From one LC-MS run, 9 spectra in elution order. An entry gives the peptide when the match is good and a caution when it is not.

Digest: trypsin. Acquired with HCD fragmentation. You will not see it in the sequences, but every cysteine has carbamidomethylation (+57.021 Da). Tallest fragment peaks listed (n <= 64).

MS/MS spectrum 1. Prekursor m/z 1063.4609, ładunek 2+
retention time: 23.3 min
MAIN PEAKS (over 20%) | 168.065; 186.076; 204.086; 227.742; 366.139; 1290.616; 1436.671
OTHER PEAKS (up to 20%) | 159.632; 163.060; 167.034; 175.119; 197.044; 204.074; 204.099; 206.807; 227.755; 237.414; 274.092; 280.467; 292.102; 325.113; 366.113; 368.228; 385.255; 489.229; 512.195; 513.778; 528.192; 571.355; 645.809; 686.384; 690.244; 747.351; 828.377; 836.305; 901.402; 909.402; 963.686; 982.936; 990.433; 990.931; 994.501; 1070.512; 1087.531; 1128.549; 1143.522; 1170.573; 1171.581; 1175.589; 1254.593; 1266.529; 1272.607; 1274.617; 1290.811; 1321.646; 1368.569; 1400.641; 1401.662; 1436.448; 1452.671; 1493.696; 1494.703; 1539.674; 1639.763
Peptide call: DNATDSVPLR carrying about 1038 Da of N-glycan of unsettled composition [0.90]
Peak identities:
y1: 175.119
y3: 385.255
y5: 571.355
y6: 686.384
y3-NH3: 368.228
oxonium HexNAc-2H2O: 168.065
oxonium HexNAc-H2O: 186.076
oxonium HexNAc: 204.086
oxonium HexHexNAc: 366.139
oxonium HexHexNAcFuc: 512.195
oxonium Hex2HexNAc: 528.192
Y1^2: 645.809
Y2^2: 747.351
Y3^2: 828.377
Y4^2: 909.402
Y5^2: 990.433
Y0: 1087.531
Y1: 1290.616
Y1+Fuc: 1436.671
Y2: 1493.696
Y2+Fuc: 1639.763
Y5^2 M+1: 990.931

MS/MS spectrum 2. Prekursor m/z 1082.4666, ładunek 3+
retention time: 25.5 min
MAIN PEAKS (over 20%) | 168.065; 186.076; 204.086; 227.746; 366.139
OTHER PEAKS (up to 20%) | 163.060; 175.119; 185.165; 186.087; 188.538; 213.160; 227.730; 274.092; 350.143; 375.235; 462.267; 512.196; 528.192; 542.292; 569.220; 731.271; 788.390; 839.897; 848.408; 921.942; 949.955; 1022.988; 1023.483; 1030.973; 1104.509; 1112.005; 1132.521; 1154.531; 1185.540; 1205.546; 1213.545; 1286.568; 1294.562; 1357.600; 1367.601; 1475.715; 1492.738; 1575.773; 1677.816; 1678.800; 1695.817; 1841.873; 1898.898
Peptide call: VLTNNPYNDSSLR plus an N-glycan near 1753 Da; its composition is open [0.90]
Peak identities:
y1: 175.119
y3: 375.235
y4: 462.267
b2: 213.160
b5: 542.292
b11: 1205.546
a2: 185.165
oxonium HexNAc-2H2O: 168.065
oxonium HexNAc-H2O: 186.076
oxonium HexNAc: 204.086
oxonium HexHexNAc: 366.139
oxonium HexHexNAcFuc: 512.196
oxonium Hex2HexNAc: 528.192
Y1^2: 848.408
Y2^2: 949.955
Y2+Fuc^2: 1022.988
Y3^2: 1030.973
Y4^2: 1112.005
Y0: 1492.738
Y1: 1695.817
Y1+Fuc: 1841.873
Y2: 1898.898
Y2+Fuc^2 M+1: 1023.483

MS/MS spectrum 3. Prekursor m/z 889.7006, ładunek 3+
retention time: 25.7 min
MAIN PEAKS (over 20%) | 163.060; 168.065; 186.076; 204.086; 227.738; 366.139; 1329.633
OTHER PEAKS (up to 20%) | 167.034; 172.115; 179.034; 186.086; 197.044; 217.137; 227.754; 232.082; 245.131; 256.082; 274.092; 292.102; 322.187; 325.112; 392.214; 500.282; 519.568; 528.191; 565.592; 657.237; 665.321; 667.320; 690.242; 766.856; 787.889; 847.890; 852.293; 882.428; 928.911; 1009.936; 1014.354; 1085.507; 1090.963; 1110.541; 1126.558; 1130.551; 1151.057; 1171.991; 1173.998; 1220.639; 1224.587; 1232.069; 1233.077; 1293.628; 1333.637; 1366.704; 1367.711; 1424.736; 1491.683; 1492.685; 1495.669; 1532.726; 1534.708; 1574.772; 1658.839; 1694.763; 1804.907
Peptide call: MLSAFNATSGK plus an N-glycan near 1541 Da; its composition is open [0.90]
Peak identities:
y4: 392.214
y9: 882.428
b2: 245.131
a2: 217.137
oxonium HexNAc-2H2O: 168.065
oxonium HexNAc-H2O: 186.076
oxonium HexNAc: 204.086
oxonium HexHexNAc: 366.139
oxonium Hex2HexNAc: 528.191
Y3^3: 565.592
Y1^2: 665.321
Y2^2: 766.856
Y3^2: 847.890
Y4^2: 928.911
Y5^2: 1009.936
Y0: 1126.558
Y1: 1329.633
Y2: 1532.726
Y3: 1694.763
int NA: 186.086

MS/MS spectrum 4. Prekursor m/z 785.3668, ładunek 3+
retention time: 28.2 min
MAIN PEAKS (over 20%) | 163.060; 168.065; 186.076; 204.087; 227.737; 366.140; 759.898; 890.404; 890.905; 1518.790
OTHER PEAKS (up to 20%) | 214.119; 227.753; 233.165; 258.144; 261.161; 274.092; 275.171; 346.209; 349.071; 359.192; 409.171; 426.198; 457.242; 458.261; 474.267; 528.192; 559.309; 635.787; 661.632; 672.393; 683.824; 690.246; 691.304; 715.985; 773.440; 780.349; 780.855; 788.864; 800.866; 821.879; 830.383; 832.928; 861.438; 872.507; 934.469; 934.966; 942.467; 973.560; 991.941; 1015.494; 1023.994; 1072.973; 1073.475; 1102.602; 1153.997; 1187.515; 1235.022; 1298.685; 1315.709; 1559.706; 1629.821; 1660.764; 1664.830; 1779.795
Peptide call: VN(+1038.38)ETVTITVPDK [0.90]
PTMs: an N-glycan of composition HexNAc2Hex3Fuc1 on N2
Chemical formula: C97H164N16O50
Order not fixed by the main ion series: V1-N2, P10-K12
Peak identities:
y3: 359.192
y4: 458.261
y5: 559.309
y6: 672.393
y7: 773.440
y8: 872.507
y9: 973.560
y10: 1102.602
b2: 214.119
b4-H2O: 426.198
oxonium HexNAc-2H2O: 168.065
oxonium HexNAc-H2O: 186.076
oxonium HexNAc: 204.087
oxonium HexHexNAc: 366.140
oxonium Hex2HexNAc: 528.192
Y1^2: 759.898
Y1+Fuc^2: 832.928
Y2^2: 861.438
Y2+Fuc^2: 934.469
Y3^2: 942.467
Y0: 1315.709
Y1: 1518.790
Y2+Fuc^2 M+1: 934.966

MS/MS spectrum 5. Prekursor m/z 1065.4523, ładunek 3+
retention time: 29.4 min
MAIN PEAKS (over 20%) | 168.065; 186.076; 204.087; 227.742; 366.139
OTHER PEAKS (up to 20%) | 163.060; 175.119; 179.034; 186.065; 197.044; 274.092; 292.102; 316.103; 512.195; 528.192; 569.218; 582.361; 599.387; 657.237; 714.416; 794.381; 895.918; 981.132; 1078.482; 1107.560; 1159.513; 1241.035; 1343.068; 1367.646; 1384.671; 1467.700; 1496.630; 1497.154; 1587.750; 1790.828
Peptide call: YNYTEDPTILR, glycosylated (about 1810 Da of glycan, composition uncertain) [0.90]
Peak identities:
y1: 175.119
y5: 599.387
y6: 714.416
y9: 1107.560
y5-NH3: 582.361
oxonium HexNAc-2H2O: 168.065
oxonium HexNAc-H2O: 186.076
oxonium HexNAc: 204.087
oxonium HexHexNAc: 366.139
oxonium HexHexNAcFuc: 512.195
oxonium Hex2HexNAc: 528.192
Y1^2: 794.381
Y2^2: 895.918
Y0: 1384.671
Y1: 1587.750
Y2: 1790.828

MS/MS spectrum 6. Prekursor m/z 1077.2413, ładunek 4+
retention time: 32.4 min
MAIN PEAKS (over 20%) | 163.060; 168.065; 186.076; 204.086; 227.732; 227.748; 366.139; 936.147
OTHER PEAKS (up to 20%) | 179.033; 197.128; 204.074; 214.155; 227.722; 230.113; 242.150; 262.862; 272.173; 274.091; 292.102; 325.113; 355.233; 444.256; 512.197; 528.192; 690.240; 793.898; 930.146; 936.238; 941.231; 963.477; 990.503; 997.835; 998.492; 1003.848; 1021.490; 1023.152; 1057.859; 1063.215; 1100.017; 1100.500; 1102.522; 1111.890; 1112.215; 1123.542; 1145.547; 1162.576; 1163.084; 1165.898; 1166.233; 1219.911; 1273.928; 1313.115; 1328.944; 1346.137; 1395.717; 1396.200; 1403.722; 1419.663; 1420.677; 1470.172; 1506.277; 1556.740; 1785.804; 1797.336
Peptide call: not identified

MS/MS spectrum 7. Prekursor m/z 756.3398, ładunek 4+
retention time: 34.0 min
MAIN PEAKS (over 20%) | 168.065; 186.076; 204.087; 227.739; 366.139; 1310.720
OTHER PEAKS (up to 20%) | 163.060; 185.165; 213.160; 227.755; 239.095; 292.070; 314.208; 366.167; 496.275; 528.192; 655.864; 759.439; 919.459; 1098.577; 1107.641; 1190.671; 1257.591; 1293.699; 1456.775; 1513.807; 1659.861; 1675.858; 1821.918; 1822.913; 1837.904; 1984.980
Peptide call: VLTLANFTTK, glycosylated (about 1915 Da of glycan, composition uncertain) [0.90]
Peak identities:
y4: 496.275
b2: 213.160
b3: 314.208
b7: 759.439
a2: 185.165
oxonium HexNAc-2H2O: 168.065
oxonium HexNAc-H2O: 186.076
oxonium HexNAc: 204.087
oxonium HexHexNAc: 366.139
oxonium Hex2HexNAc: 528.192
Y1^2: 655.864
Y4^2: 919.459
Y0: 1107.641
Y1: 1310.720
Y1+Fuc: 1456.775
Y2: 1513.807
Y2+Fuc: 1659.861
Y3: 1675.858
Y4: 1837.904

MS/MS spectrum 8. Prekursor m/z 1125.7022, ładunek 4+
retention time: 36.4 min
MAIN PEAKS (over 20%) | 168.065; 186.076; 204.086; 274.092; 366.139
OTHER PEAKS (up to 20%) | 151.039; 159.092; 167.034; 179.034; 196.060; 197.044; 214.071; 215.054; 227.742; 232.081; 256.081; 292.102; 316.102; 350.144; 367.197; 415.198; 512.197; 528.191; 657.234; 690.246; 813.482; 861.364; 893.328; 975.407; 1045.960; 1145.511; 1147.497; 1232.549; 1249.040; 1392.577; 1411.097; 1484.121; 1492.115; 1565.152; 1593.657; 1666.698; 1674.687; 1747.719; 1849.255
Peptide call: LDWLGNCSGLNDESYGYK carrying about 2409 Da of N-glycan of unsettled composition [0.90]
Peak identities:
y3: 367.197
y7: 861.364
y8: 975.407
y10: 1145.511
y11: 1232.549
y12: 1392.577
b3: 415.198
oxonium HexNAc-2H2O: 168.065
oxonium HexNAc-H2O: 186.076
oxonium HexNAc: 204.086
oxonium NeuAc-H2O: 274.092
oxonium NeuAc: 292.102
oxonium HexHexNAc: 366.139
oxonium HexHexNAcFuc: 512.197
oxonium Hex2HexNAc: 528.191
oxonium HexHexNAcNeuAc: 657.234
Y0^2: 1045.960
Y1^2: 1147.497
Y2^2: 1249.040
Y4^2: 1411.097
Y5^2: 1492.115
immonium W: 159.092

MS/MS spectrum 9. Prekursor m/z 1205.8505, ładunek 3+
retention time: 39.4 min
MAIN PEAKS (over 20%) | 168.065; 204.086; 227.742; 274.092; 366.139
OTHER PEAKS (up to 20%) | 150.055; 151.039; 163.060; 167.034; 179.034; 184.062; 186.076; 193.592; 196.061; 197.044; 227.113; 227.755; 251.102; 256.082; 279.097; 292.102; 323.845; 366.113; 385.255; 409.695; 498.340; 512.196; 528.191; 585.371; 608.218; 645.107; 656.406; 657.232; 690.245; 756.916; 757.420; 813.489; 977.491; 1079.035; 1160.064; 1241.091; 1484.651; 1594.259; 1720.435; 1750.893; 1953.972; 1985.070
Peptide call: DYYPINESLASLPLR plus an N-glycan near 1865 Da; its composition is open [0.90]
Peak identities:
y3: 385.255
y4: 498.340
y5: 585.371
y6: 656.406
b2: 279.097
a2: 251.102
oxonium HexNAc-2H2O: 168.065
oxonium HexNAc-H2O: 186.076
oxonium HexNAc: 204.086
oxonium HexHexNAc: 366.139
oxonium Hex2HexNAc: 528.191
Y1^2: 977.491
Y2^2: 1079.035
Y3^2: 1160.064
Y4^2: 1241.091
Y0: 1750.893
Y1: 1953.972